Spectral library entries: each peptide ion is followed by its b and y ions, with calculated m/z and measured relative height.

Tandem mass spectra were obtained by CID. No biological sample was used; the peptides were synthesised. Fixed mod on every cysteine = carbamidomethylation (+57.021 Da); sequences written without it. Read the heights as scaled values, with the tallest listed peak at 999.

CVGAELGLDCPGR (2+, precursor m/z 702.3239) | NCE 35
232.1404	105	y2
260.1064	90	b2
317.1278	143	b3
329.1932	254	y3
359.1711	15	y6(2+)
388.1649	139	b4
444.2238	29	y8(2+)
489.2238	415	y4
517.2075	216	b5
544.2637	43	y10(2+)
572.7744	95	y11(2+)
604.2508	548	y5
622.3086	45	y12(2+)
630.2916	416	b6
687.3130	121	b7
717.3348	175	y6
774.3563	999	y7
800.3971	261	b8
887.4404	581	y8
915.4241	299	b9
1016.4830	308	y9
1075.4547	197	b10
1087.5200	67	y10
1144.5415	539	y11
1172.5074	27	b11
1229.5289	53	b12

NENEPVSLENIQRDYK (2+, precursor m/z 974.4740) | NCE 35
310.1761	315	y2
358.1357	49	b3
425.2031	42	y3
487.1783	176	b4
533.2698	25	y8(2+)
581.3042	191	y4
584.2311	46	b5
633.3279	42	y10(2+)
682.8621	31	y11(2+)
683.2995	70	b6
709.3628	224	y5
731.3884	800	y12(2+)
762.3761	25	b13(2+)
770.3315	137	b7
795.9097	306	y13(2+)
819.8895	184	b14(2+)
822.4468	128	y6
852.9312	704	y14(2+)
883.4156	118	b8
901.4212	152	b15(2+)
917.4525	139	y15(2+)
936.4897	501	y7
1012.4582	98	b9
1065.5323	246	y8
1126.5011	18	b10
1178.6165	187	y9
1239.5852	71	b11
1265.6484	516	y10
1364.7168	48	y11
1367.6438	31	b12
1461.7697	664	y12
1523.7449	81	b13
1590.8123	38	y13
1638.7719	999	b14
1704.8551	49	y14
1801.8351	54	b15
1833.8977	9	y15

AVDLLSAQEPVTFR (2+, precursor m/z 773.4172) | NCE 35
286.1397	70	b3
322.1874	83	y2
399.2238	122	b4
423.2350	193	y3
438.7323	3	y7(2+)
474.2509	1	y8(2+)
512.3079	273	b5
517.7669	4	y9(2+)
522.3035	26	y4
574.3090	12	y10(2+)
599.3399	157	b6
619.3562	968	y5
630.8510	46	y11(2+)
670.3770	210	b7
688.3644	58	y12(2+)
737.8986	3	y13(2+)
748.3988	614	y6
798.4356	188	b8
876.4574	707	y7
927.4782	675	b9
947.4945	411	y8
1024.5310	17	b10
1034.5265	999	y9
1123.5994	169	b11
1147.6106	177	y10
1224.6471	94	b12
1260.6947	12	y11
1371.7155	79	b13
1375.7216	13	y12

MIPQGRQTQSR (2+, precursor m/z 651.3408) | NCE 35
245.1318	36	b2
262.1510	21	y2
310.1616	2	y5(2+)
342.1846	6	b3
342.1865	6	b6(2+)
388.2121	10	y6(2+)
390.2096	41	y3
406.2158	1	b7(2+)
416.7228	37	y7(2+)
456.7396	63	b8(2+)
470.2432	8	b4
480.7521	42	y8(2+)
491.2572	79	y4
520.7689	999	b9(2+)
527.2646	72	b5
529.2785	549	y9(2+)
564.2849	67	b10(2+)
585.8206	98	y10(2+)
619.3158	201	y5
683.3657	53	b6
775.4169	76	y6
811.4243	21	b7
832.4384	26	y7
912.4720	46	b8
960.4969	10	y8
1040.5305	400	b9
1057.5497	62	y9
1127.5626	97	b10

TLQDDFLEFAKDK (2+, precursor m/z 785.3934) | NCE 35
262.1397	208	y2
343.1976	65	b3
369.1951	9	y6(2+)
390.2347	201	y3
458.2245	127	b4
461.2718	413	y4
499.2713	46	y8(2+)
556.7848	118	y9(2+)
573.2515	217	b5
608.3402	832	y5
614.2982	58	y10(2+)
678.3275	788	y11(2+)
712.3406	25	b12(2+)
720.3199	176	b6
734.8696	450	y12(2+)
737.3828	699	y6
833.4039	101	b7
850.4669	585	y7
962.4465	128	b8
997.5353	911	y8
1109.5150	63	b9
1112.5623	672	y9
1180.5521	77	b10
1227.5892	999	y10
1308.6471	29	b11
1355.6478	547	y11
1423.6740	191	b12
1468.7318	4	y12

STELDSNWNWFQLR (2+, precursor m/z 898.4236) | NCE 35
288.2030	113	y2
318.1296	39	b3
416.2616	355	y3
431.2137	55	b4
525.2694	2	y7(2+)
546.2406	137	b5
563.3300	999	y4
582.2909	4	y8(2+)
633.2726	55	b6
683.3204	6	y10(2+)
747.3156	90	b7
749.4093	516	y5
854.9075	17	y13(2+)
863.4523	740	y6
933.3948	179	b8
1047.4377	118	b9
1049.5316	482	y7
1163.5745	222	y8
1233.5171	346	b10
1250.6066	318	y9
1365.6334	293	y10
1380.5854	112	b11
1478.7175	53	y11
1508.6440	86	b12
1607.7601	6	y12
1621.7281	80	b13